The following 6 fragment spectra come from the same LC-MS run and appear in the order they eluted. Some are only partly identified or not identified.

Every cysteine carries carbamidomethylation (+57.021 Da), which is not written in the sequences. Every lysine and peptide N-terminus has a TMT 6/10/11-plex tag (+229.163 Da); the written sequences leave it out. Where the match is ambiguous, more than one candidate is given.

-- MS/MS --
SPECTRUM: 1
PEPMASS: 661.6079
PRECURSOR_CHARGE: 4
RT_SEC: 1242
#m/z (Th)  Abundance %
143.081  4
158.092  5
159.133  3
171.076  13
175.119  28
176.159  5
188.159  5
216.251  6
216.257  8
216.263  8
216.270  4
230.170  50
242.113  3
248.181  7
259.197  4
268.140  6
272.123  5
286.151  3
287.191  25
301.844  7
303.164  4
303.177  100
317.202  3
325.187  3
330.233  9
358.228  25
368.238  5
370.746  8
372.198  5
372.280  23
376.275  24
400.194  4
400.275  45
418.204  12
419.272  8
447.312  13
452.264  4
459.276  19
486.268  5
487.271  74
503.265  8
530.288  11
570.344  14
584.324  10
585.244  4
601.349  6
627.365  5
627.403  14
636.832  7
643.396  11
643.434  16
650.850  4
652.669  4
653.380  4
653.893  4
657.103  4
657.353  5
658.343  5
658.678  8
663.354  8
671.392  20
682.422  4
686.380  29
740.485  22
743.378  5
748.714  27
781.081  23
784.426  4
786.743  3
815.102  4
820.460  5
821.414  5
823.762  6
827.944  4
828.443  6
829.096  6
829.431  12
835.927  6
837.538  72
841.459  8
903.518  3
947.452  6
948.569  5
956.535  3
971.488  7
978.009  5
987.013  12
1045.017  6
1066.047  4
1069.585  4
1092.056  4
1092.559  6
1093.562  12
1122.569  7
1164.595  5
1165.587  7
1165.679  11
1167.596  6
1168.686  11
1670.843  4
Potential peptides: {"GLP(+15.99)GTP(+15.99)GMSGRP(+15.99)GAAGVAGKDGAR": "75%"}
Peak assignments:
143.081  internal-AA
158.092  y(1)-NH3
171.076  internal-P(+15.99)G
175.119  y(1)
230.170  tag ion
242.113  internal-P(+15.99)GA
259.197  a(1)
272.123  internal-P(+15.99)GT
286.151  y(3)-NH3
287.191  b(1)
301.844  y(7)+++
303.177  y(3)
372.280  a(2)
400.194  y(4)-H2O
400.275  b(2)
418.204  y(4)
452.264  y(7)++
570.344  b(4)
601.349  y(11)++
636.832  b(11)++
643.396  a(5)
653.380  b(5)-H2O
657.103  parent-H2O++++
657.353  parent-NH3++++
658.343  y(19)+++
658.678  y(19)+++ 13C
671.392  b(5)
686.380  y(13)++
748.714  y(22)+++
781.081  b(21)+++
821.414  b(16)++
823.762  b(23)+++
827.944  y(16)-NH3++
828.443  y(16)-NH3++ 13C
841.459  b(7)
903.518  y(7)
978.009  y(19)-H2O++
987.013  y(19)++
1066.047  y(21)++
1122.569  y(22)++

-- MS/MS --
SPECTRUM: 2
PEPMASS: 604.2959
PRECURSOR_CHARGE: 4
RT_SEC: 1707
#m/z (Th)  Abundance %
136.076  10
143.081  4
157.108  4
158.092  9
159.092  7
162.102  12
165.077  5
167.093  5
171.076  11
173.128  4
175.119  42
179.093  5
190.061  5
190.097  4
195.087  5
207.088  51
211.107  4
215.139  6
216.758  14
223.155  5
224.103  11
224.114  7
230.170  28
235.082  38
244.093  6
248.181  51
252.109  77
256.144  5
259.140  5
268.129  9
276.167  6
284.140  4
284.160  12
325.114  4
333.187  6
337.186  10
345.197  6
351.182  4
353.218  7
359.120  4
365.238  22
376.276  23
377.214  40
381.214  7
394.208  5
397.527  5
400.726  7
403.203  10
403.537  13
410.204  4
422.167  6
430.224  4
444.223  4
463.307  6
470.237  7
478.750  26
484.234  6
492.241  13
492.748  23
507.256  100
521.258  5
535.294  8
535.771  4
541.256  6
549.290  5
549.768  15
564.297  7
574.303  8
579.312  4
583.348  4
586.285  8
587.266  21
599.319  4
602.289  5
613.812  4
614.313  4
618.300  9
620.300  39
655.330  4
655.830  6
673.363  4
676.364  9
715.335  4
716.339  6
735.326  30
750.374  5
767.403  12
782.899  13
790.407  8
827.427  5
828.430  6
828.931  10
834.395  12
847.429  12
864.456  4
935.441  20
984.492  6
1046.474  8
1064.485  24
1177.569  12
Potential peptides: {"HNPWYNGHIETVDQDTTR picked at isotope +2": "99%"}
Peak assignments:
136.076  immonium Y
157.108  y(1)-H2O
158.092  y(1)-NH3
159.092  immonium W
175.119  y(1)
230.170  tag ion
259.140  y(2)-NH3
276.167  y(2)
359.120  internal-DQD
377.214  y(3)
492.241  y(4)
521.258  b(6)++
541.256  b(7)-NH3++
549.768  b(7)++
602.289  y(5)-H2O
618.300  b(8)++
620.300  y(5)
735.326  y(6)
834.395  y(7)
935.441  y(8)
1046.474  y(9)-H2O
1064.485  y(9)
1177.569  y(10)

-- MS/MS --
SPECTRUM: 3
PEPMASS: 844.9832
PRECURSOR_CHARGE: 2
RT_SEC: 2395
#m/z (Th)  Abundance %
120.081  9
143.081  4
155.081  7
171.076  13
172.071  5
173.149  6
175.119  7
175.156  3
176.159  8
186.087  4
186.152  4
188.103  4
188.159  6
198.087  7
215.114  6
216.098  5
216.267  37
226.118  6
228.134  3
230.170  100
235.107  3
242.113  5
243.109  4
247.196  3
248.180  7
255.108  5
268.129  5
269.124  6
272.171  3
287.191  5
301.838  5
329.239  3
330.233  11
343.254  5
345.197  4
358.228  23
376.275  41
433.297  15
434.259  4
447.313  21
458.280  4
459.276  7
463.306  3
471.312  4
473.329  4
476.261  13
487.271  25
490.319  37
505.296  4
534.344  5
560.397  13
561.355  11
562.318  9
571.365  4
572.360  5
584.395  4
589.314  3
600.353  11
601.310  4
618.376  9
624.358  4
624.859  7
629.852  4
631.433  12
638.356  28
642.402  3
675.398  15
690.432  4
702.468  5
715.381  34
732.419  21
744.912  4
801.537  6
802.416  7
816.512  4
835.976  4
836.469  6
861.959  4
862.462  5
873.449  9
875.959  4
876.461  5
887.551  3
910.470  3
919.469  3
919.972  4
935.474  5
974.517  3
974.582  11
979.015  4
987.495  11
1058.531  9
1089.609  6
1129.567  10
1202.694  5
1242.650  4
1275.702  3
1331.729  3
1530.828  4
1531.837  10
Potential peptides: {"QELDSANAALAK": "99%"}
Peak assignments:
230.170  tag ion
330.233  a(1)
358.228  b(1)
376.275  y(1)
447.313  y(2)
459.276  a(2)
487.271  b(2)
560.397  y(3)
572.360  a(3)
600.353  b(3)
631.433  y(4)
702.468  y(5)
715.381  b(4)
802.416  b(5)
816.512  y(6)
835.976  parent-H2O++
836.469  parent-NH3++
873.449  b(6)
887.551  y(7)
974.582  y(8)
987.495  b(7)
1058.531  b(8)
1089.609  y(9)
1129.567  b(9)
1202.694  y(10)
1242.650  b(10)
1331.729  y(11)

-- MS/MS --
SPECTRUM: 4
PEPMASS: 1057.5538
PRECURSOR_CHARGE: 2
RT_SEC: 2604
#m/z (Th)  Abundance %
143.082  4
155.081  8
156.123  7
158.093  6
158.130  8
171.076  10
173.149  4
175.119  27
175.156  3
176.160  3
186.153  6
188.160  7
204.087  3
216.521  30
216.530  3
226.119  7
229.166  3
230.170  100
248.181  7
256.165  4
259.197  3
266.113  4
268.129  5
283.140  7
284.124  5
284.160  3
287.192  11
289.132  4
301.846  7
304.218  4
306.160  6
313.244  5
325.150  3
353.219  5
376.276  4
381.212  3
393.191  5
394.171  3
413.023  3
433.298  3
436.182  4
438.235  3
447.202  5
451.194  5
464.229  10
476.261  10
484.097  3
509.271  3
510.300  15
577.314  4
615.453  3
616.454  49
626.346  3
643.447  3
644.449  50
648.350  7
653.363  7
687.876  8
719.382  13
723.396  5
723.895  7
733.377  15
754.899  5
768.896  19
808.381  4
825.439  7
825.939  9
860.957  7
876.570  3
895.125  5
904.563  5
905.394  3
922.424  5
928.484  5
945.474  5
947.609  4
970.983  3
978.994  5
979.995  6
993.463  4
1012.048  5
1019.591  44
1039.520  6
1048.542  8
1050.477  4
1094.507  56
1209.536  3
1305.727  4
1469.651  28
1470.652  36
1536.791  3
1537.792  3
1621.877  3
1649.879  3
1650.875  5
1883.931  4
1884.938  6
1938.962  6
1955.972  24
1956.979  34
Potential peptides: {"GKP(+15.99)YNSANCAIASMR": "50%"}
Peak assignments:
158.093  y(1)-NH3
175.119  y(1)
230.170  tag ion
256.165  internal-AIA
259.197  a(1)
287.192  b(1)
289.132  y(2)-NH3
306.160  y(2)
393.191  y(3)
436.182  internal-YNSA
447.202  y(4)-NH3
464.229  y(4)
577.314  y(5)
616.454  a(2)
644.449  b(2)
648.350  y(6)
808.381  y(7)
825.939  b(11)++
905.394  y(8)-NH3
922.424  y(8)
993.463  y(9)
1048.542  parent-H2O++
1470.652  y(13)
1537.792  b(10)
1650.875  b(11)

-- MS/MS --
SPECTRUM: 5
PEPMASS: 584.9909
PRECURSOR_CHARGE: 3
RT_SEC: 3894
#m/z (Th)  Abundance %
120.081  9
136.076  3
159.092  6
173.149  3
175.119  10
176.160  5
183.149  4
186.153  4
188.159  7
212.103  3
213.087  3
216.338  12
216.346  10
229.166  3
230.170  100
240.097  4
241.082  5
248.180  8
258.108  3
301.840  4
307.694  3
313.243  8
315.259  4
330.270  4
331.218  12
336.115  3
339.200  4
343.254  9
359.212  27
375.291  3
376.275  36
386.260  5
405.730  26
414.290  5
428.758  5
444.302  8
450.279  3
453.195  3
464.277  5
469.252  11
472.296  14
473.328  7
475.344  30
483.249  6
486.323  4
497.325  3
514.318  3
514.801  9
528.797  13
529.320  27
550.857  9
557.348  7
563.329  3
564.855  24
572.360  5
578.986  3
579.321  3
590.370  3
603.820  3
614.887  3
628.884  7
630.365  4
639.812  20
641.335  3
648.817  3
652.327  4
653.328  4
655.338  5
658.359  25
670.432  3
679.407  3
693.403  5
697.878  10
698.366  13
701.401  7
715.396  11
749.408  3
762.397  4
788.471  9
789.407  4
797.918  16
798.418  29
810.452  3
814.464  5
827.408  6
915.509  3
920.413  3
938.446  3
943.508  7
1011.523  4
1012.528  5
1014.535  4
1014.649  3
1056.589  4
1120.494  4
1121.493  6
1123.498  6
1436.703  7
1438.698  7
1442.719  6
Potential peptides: {"EIWGVEPTDVK with a sodium ion in place of a proton (+21.982 Da); the site is not settled": "90%"}
Peak assignments:
159.092  immonium W
230.170  tag ion
331.218  a(1)
336.115  internal-PTD(+21.98)
359.212  b(1)
376.275  y(1)
405.730  y(5)++
444.302  a(2)
472.296  b(2)
475.344  y(2)
578.986  parent-H2O+++
579.321  parent-H2O+++ 13C
641.335  y(9)++
697.878  y(10)++
715.396  b(4)
810.452  y(5)
814.464  b(5)
915.509  a(6)
943.508  b(6)

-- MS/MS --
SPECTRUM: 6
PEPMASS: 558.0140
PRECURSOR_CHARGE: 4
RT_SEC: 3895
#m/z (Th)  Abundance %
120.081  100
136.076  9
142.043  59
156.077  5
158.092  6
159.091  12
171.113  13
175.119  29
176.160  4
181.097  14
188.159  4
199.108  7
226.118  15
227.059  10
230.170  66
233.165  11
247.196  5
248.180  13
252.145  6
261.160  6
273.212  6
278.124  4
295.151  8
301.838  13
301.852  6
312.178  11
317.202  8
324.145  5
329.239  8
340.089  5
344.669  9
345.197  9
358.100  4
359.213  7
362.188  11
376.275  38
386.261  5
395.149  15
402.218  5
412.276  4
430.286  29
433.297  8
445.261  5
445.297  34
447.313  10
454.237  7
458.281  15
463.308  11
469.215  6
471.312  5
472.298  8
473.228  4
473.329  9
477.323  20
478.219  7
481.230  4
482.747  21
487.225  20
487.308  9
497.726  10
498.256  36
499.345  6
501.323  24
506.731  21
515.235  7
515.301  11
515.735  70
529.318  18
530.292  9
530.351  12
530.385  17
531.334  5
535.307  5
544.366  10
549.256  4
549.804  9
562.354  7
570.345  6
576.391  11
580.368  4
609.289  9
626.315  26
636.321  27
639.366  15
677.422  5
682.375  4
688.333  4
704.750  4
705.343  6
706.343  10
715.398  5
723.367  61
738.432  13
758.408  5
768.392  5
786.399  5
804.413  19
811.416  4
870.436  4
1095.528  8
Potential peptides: {"VACCVHGM(+15.99)PTFPQWHR picked at isotope +1": "60%", "VACCVHGMP(+15.99)TFPQWHR picked at isotope +1": "15%", "VACCVH(+15.99)GMPTFPQWHR picked at isotope +1": "10%"}
Peak assignments (top candidate):
120.081  immonium F
158.092  y(1)-NH3
159.091  immonium W
175.119  y(1)
230.170  tag ion
295.151  y(2)-NH3
312.178  y(2)
329.239  b(1)
362.188  y(5)++
481.230  y(3)-NH3
498.256  y(3)
549.256  internal-PQWH
609.289  y(4)-NH3
626.315  y(4)
706.343  y(5)-NH3
723.367  y(5)
870.436  y(6)

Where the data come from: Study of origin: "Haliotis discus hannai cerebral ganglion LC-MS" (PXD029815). In terms of species, the sample is from Haliotis discus hannai. Experimental condition: run type: fraction series; material: cerebral ganglion; time of day: 00:00 (group D) and 12:00 (group L) mixed in TMT set. The protease here was trypsin. Instrument: LTQ FT, HCD.